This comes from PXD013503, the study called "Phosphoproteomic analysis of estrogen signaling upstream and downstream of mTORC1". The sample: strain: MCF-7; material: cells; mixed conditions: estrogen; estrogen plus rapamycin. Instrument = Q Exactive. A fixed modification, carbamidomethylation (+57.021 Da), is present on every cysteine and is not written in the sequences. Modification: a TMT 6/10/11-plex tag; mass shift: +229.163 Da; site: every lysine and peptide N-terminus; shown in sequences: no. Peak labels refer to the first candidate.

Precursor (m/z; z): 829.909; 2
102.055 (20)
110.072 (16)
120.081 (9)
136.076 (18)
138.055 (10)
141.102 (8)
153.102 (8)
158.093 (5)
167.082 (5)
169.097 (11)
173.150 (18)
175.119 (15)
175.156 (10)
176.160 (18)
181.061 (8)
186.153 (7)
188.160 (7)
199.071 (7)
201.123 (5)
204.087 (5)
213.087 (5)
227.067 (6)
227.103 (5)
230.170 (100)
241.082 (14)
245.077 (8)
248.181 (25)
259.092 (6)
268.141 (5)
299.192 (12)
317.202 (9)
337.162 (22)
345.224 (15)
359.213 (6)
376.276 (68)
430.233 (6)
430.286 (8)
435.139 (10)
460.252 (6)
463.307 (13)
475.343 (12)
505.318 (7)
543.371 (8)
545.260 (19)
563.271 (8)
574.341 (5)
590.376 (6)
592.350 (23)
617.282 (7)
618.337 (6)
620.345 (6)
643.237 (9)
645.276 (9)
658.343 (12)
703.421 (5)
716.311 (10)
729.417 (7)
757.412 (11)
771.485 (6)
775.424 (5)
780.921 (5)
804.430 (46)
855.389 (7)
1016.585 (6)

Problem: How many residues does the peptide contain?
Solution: Residue count: 10.

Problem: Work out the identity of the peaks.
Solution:
376.276 y1
463.307 y2
592.350 y3
804.430 y5
1016.585 y7
643.237 b3
855.389 b5
574.341 y3-H2O
430.233 b2-H3PO4
545.260 b3-H3PO4
658.343 b4-H3PO4
757.412 b5-H3PO4
780.921 precursor-H3PO4(2+)
102.055 Imm-E
230.170 tag ion

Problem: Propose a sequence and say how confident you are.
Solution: S[+79.9663]MDLVPDESK
Probability: 99%
Other possibilities: none in contention

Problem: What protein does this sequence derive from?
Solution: Partitioning defective 3 homolog B (PARD3B, Q8TEW8), residues 710 to 719.